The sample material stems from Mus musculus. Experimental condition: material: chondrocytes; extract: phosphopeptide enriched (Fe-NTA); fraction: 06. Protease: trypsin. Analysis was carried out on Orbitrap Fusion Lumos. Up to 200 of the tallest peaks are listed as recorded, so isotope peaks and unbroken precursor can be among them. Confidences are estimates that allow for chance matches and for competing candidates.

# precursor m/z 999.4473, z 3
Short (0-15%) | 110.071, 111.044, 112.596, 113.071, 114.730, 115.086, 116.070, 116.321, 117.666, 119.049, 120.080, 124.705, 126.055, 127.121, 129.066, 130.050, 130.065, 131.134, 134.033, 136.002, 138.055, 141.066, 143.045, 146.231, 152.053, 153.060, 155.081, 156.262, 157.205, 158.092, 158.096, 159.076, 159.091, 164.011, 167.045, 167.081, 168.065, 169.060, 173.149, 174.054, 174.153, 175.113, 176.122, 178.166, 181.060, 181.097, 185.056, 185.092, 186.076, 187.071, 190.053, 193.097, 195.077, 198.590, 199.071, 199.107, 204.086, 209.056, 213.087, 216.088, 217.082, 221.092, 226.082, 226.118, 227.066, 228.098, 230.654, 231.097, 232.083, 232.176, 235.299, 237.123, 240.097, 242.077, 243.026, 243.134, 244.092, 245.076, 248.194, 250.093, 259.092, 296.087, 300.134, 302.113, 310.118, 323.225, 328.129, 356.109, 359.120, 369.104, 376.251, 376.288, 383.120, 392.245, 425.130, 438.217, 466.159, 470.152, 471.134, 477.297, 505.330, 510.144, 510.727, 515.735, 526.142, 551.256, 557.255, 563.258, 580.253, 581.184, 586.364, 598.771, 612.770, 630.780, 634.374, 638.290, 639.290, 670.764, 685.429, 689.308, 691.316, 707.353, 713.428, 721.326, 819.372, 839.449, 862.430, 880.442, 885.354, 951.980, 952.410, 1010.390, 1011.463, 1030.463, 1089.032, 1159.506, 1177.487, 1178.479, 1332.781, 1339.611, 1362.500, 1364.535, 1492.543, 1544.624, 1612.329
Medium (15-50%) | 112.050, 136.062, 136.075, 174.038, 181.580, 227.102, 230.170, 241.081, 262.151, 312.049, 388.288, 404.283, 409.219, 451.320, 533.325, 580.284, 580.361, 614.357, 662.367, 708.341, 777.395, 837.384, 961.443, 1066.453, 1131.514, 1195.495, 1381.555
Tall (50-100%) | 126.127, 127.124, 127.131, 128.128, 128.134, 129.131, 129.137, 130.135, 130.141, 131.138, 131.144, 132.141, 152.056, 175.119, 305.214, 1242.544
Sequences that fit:
1. (tmtpro)-RVEEDSDSETYGEENDEQGNFSR (prob. 0.90)
Modifications: a TMTpro tag on the N-terminus
Elemental formula: C115[13C]7H183N33[15N]2O53
Calculated monoisotopic mass: 2995.2876 Da
Precursor error: +10.8 ppm
Share of listed intensity explained: 51%
Bond coverage: 11 of 22
Peptide ends: one end was not made by the enzyme
Order not fixed by the main ion series: R1-T10, G12-E13, G19-N20
Annotation:
- 120.080: Imm-F
- 126.127: tag reporter
- 127.121: tag reporter
- 127.124: tag reporter
- 127.131: tag reporter
- 128.128: tag reporter
- 128.134: tag reporter
- 129.131: tag reporter
- 129.137: tag reporter
- 130.135: tag reporter
- 130.141: tag reporter
- 131.134: tag reporter
- 131.138: tag reporter
- 131.144: tag reporter
- 132.141: tag reporter
- 136.075: Imm-Y
- 158.092: y1-NH3
- 175.119: y1
- 176.122: y1+i
- 262.151: y2
- 305.214: cleaved tag
- 359.120: int END
- 409.219: y3
- 563.258: y5-NH3
- 580.284: y5
- 691.316: y6-NH3
- 708.341: y6
- 819.372: y7-H2O
- 837.384: y7
- 952.410: y8
- 1066.453: y9
- 1177.487: y10-H2O
- 1178.479: y10-NH3
- 1195.495: y10
- 1364.535: y12-NH3
- 1381.555: y12
- 1544.624: y13